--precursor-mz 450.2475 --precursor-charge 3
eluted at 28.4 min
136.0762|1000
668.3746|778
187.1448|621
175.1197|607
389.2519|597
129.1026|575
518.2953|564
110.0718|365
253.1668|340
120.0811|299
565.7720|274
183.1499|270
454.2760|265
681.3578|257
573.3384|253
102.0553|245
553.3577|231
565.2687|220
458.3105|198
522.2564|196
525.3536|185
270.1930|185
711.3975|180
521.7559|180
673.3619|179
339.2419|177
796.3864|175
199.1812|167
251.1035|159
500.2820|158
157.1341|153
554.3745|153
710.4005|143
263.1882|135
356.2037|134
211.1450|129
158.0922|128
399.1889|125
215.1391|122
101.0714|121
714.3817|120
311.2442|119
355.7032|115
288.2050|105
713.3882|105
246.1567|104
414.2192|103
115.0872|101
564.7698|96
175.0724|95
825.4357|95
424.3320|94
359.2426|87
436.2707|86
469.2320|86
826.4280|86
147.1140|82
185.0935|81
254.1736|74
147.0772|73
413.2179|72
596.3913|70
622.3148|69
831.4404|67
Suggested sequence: LRPSVDYETLR (0.99)
Theoretical neutral mass: 1347.7147 Da; Precursor error: +4.4 ppm; Matched intensity: 48%; Bonds covered: 8 of 10; Source protein: ATPase expression protein 2, mitochondrial (AEP2, P22136); Residues: 445-455; Neutral mass: 1347.721 Da
Peaks accounted for: y1 at 175.1197; y2 at 288.2050; y3 at 389.2519; y4 at 518.2953; y5 at 681.3578; y6 at 796.3864; b2 at 270.1930; b4 at 454.2760; b6 at 668.3746; b7 at 831.4404; y1-NH3 at 158.0922; y4-H2O at 500.2820; b2-NH3 at 253.1668; b4-H2O at 436.2707; internal PS at 185.0935; internal TL-CO at 187.1448; internal TL at 215.1391; internal PSVD at 399.1889; E immonium at 102.0553; Y immonium at 136.0762

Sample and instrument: The biological material was derived from Saccharomyces cerevisiae. Recorded for this sample: material: mitochondria; genotype: wild type; method: Orbitrap Exploris 480, DDA positive mode. Proteolysis was carried out with trypsin. Fragmentation mode: HCD.